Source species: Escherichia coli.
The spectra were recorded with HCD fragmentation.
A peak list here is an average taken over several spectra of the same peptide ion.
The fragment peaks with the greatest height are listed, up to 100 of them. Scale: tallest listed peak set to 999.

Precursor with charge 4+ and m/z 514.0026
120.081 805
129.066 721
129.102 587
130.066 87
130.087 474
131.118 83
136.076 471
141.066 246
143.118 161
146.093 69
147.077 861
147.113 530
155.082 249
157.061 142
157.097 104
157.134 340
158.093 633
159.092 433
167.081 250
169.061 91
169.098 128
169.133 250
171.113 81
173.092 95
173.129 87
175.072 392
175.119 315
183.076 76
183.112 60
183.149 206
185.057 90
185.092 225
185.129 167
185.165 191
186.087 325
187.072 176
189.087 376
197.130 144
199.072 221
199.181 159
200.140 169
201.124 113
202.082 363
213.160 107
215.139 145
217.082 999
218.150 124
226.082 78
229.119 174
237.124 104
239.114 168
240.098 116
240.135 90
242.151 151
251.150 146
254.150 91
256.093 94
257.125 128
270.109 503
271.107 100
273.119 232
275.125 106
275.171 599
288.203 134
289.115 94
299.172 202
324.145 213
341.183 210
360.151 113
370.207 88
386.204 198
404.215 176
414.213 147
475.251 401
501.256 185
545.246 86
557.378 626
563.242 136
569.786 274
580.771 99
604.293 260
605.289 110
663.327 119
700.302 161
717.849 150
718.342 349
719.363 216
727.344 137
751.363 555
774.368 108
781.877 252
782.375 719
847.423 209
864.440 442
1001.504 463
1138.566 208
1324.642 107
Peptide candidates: {"SSNALQQWHHLFEAEGAK": 0.99}
Mods: none | Chemical formula: C91H133N27O28 | Calculated mass: 2051.9813 Da | Explained intensity: 62% | Bond coverage: 14 of 17 | Residues whose order the peaks leave open: L5-Q7
Peak assignments:
imm F	120.081
GA internal	129.066
y1-H2O	129.102
GA internal 13C	130.066
y1-NH3	130.087
a2	147.077
y1	147.113
b2-H2O	157.061
AL-CO internal	157.134
NA-CO internal	158.093
imm W	159.092
EG-H2O internal	169.061
b2	175.072
AL internal	185.129
NA internal	186.087
EG internal	187.072
y2-H2O	200.140
y2-NH3	201.124
SN internal	202.082
y2	218.150
LQ internal	242.151
HL internal	251.150
QQ internal	257.125
b3-H2O	271.107
SNA internal	273.119
HH internal	275.125
y3	275.171
b3	289.115
NAL internal	299.172
WH internal	324.145
b4	360.151
LQQ internal	370.207
y4-H2O	386.204
y4	404.215
y5	475.251
y9²⁺	501.256
y10²⁺	569.786
y6	604.293
y6 13C	605.289
y12-H2O²⁺	717.849
y12-NH3²⁺	718.342
y7	751.363
y13-H2O²⁺	781.877
y13-NH3²⁺	782.375
y14²⁺	847.423
y8	864.440
y9	1001.504
y10	1138.566
y11	1324.642